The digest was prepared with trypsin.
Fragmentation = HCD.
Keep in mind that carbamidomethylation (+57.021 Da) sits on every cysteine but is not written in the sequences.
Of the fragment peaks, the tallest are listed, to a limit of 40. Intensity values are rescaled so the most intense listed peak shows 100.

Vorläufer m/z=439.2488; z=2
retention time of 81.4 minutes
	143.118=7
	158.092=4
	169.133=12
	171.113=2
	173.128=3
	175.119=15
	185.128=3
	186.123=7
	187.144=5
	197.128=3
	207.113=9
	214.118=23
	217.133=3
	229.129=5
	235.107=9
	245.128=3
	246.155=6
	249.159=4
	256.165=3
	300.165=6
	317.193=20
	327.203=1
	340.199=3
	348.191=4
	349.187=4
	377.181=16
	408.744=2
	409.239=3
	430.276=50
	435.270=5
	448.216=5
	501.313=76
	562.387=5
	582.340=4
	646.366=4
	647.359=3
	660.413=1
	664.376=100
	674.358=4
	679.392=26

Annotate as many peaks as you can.
175.119 (y1 +R), 246.155 (y2 +A), 317.193 (y3 +A), 430.276 (y4 +L), 501.313 (y5 +A), 664.376 (y6 +Y), 214.118 (b2 +[+43.0058]-GI), 377.181 (b3 +Y), 448.216 (b4 +A), 158.092 (y1-NH3), 229.129 (y2-NH3), 300.165 (y3-NH3), 186.123 (a2), 349.187 (a3), 185.128 (int AL), 207.113 (int YA-CO), 235.107 (int YA), 256.165 (int ALA), 327.203 (int ALAA), 348.191 (int IYA)

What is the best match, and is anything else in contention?
[+43.0058]-GIYALAAR
Probability correct: 0.99
Not ruled out: -

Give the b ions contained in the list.
b2, b3 and b4.

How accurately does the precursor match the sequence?
Error +1.5 ppm vs. calculated m/z 439.2482.